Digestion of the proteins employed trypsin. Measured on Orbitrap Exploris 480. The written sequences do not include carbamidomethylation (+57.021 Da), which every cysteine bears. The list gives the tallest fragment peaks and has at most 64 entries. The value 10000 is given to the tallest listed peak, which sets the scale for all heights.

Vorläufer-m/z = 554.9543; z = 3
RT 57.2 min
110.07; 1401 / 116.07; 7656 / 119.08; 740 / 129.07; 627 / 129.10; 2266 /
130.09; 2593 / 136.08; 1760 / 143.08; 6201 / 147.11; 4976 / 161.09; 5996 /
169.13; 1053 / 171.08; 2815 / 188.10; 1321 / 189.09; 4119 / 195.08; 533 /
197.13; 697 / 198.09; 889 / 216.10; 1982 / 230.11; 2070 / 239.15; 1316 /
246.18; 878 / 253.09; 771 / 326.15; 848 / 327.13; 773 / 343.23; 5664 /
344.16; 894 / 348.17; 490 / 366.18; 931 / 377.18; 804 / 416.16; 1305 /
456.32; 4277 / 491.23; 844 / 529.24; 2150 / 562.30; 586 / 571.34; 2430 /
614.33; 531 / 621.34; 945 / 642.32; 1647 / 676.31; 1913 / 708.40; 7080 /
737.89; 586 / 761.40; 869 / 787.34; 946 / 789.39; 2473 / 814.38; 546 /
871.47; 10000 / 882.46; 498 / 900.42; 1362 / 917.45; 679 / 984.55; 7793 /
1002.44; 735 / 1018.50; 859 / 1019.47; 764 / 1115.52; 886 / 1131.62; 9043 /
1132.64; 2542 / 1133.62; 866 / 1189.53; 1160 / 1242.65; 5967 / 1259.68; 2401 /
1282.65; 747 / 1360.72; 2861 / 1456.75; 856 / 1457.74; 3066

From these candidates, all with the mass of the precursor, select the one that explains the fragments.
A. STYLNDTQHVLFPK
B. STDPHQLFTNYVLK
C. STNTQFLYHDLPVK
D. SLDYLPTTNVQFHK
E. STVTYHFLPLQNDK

Chosen: C (STNTQFLYHDLPVK).

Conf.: 99%
Assignments: immonium H 110.07 | y1-H2O 129.10 | y1-NH3 130.09 | immonium Y 136.08 | y1 147.11 | a2 161.09 | internal PV-CO 169.13 | b2-H2O 171.08 | internal TN-CO 188.10 | b2 189.09 | internal PV 197.13 | internal TN-H2O 198.09 | internal TN 216.10 | internal TQ 230.11 | y2 246.18 | internal HD 253.09 | internal NTQ-H2O 326.15 | y3 343.23 | internal NTQ 344.16 | internal HDL 366.18 | internal TQF 377.18 | internal YHD 416.16 | y4 456.32 | internal NTQF 491.23 | internal LYHD 529.24 | y5 571.34 | y10-H2O 2+ 621.34 | y6 708.40 | y12 2+ 737.89 | y7 871.47 | y8 984.55 | y9 1131.62 | b10-H2O 1189.53 | y10-NH3 1242.65 | y10 1259.68 | y11 1360.72 | y12-H2O 1456.75 | y12-NH3 1457.74